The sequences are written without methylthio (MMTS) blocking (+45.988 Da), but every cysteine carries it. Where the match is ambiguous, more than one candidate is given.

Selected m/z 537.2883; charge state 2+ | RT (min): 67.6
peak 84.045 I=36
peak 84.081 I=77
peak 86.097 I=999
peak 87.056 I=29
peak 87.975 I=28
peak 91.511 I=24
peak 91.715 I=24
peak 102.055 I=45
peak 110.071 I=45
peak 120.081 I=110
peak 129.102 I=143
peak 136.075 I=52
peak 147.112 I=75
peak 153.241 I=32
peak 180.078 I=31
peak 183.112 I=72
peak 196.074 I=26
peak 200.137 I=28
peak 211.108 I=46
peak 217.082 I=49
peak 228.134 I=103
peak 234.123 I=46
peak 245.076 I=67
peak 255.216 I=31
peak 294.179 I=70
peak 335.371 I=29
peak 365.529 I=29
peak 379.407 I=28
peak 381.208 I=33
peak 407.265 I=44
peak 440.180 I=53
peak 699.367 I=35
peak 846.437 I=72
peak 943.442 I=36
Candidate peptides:
  INFYELFK [confident]
Matched intensity: 78%; Bond coverage: 5 of 7; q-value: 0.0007; Species: Diaphorina citri; Precursor neutral mass: 1072.562 Da; Residues the ladder does not order: I1-N2, Y4-E5
Fragment annotation:
peak 84.045 I=36 [immonium E-H2O]
peak 84.081 I=77 [immonium K-NH3]
peak 86.097 I=999 [immonium L/I]
peak 87.056 I=29 [immonium N]
peak 87.975 I=28 [?]
peak 91.511 I=24 [?]
peak 91.715 I=24 [?]
peak 102.055 I=45 [immonium E]
peak 110.071 I=45 [?]
peak 120.081 I=110 [immonium F]
peak 129.102 I=143 [y1-H2O]
peak 136.075 I=52 [immonium Y]
peak 147.112 I=75 [y1]
peak 153.241 I=32 [?]
peak 180.078 I=31 [?]
peak 183.112 I=72 [?]
peak 196.074 I=26 [?]
peak 200.137 I=28 [a2]
peak 211.108 I=46 [b2-NH3]
peak 217.082 I=49 [?]
peak 228.134 I=103 [b2]
peak 234.123 I=46 [?]
peak 245.076 I=67 [?]
peak 255.216 I=31 [?]
peak 294.179 I=70 [y2]
peak 335.371 I=29 [?]
peak 365.529 I=29 [?]
peak 379.407 I=28 [?]
peak 381.208 I=33 [?]
peak 407.265 I=44 [y3]
peak 440.180 I=53 [FYE internal]
peak 699.367 I=35 [y5]
peak 846.437 I=72 [y6]
peak 943.442 I=36 [y7-NH3]

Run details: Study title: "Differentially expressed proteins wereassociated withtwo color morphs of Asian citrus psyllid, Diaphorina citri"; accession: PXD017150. The biological source of the sample is Diaphorina citri. Protease for the digest: trypsin. The mass spectrometer was Q Exactive.